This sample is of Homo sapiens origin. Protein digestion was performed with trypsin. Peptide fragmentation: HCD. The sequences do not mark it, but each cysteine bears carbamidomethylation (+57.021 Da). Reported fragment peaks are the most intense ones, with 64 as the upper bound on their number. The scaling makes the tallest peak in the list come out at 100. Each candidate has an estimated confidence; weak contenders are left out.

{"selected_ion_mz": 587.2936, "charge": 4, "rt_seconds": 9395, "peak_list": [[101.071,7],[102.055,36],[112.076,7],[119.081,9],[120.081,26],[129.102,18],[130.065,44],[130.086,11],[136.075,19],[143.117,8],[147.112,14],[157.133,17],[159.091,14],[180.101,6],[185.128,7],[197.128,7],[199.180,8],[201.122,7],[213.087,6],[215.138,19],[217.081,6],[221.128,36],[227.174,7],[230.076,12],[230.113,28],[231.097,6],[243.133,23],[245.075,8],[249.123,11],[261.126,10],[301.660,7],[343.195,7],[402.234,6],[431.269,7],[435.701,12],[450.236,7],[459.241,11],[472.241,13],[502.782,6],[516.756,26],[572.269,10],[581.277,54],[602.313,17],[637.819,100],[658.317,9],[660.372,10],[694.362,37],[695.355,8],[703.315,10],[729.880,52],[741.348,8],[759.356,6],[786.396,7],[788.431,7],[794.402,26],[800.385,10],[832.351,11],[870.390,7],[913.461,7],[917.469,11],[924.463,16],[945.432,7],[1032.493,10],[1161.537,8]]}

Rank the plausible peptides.
#1 TQLEWTEAILEDEQTQRQK (secure)

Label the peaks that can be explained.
{"637.819": "y10^2+", "581.277": "y9^2+", "729.880": "y12^2+", "694.362": "y11^2+", "102.055": "imm E", "230.113": "b2", "516.756": "y8^2+", "794.402": "y13^2+", "243.133": "internal-LE", "215.138": "internal-LE-28", "129.102": "y1-18", "157.133": "internal-AI-28", "147.112": "y1", "159.091": "imm W", "472.241": "b4", "130.086": "y1-17", "459.241": "y7^2+", "917.469": "y7", "572.269": "y9-18^2+", "1032.493": "y8", "660.372": "y5", "658.317": "b5", "741.348": "b6-18", "199.180": "internal-IL-28", "245.075": "internal-ED", "1161.537": "y9", "185.128": "internal-AI", "788.431": "y6", "227.174": "internal-IL", "450.236": "y7-18^2+", "343.195": "b3", "101.071": "imm Q", "431.269": "y3", "870.390": "b7-18", "217.081": "internal-ED-28", "231.097": "internal-TE", "213.087": "b2-17", "759.356": "b6"}

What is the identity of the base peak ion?
What appears at m/z 637.819 is y10^2+, namely the last 10 residues (LEDEQTQRQK), charge 2+.

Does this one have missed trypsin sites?
Missed cleavage count: 1; located after R17.

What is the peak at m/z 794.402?
The ion observed at m/z 794.402 is y13^2+. It represents the last 13 residues (EAILEDEQTQRQK), charge 2+.